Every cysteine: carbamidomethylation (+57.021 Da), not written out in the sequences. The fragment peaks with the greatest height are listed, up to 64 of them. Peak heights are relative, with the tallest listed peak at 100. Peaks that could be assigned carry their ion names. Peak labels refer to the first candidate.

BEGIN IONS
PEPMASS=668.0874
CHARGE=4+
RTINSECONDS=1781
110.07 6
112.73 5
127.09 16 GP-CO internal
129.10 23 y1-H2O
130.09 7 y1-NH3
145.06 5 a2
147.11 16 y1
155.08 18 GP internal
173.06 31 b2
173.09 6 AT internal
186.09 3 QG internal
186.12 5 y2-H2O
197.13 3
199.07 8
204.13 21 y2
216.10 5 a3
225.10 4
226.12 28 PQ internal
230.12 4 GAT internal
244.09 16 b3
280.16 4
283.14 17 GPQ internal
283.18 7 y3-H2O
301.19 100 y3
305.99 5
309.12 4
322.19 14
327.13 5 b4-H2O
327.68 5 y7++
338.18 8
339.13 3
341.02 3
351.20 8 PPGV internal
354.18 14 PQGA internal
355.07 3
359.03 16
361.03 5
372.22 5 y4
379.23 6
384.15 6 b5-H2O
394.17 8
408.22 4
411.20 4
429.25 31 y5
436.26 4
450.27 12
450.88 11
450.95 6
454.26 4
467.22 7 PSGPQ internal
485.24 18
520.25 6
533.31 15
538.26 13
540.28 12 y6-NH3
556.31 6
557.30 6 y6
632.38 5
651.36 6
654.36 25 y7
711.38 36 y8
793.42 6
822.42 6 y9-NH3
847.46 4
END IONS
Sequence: DGATGPSGPQGPPGVKGEAGLQGPQGAPGK
How sure: very likely
Close rivals: none
Elemental formula: C113H181N35O40
Calculated monoisotopic mass: 2668.3205 Da
Share of listed intensity explained: 68%
Backbone bonds with an ion: 10 of 29
Protein: Macrophage receptor MARCO (MARCO, Q9UEW3)
Position in protein: 186-215
Species: Homo sapiens
Neutral mass: 2668.320 Da

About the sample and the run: Source organism: Homo sapiens. Proteins were digested with trypsin. MS2 fragmentation method: HCD.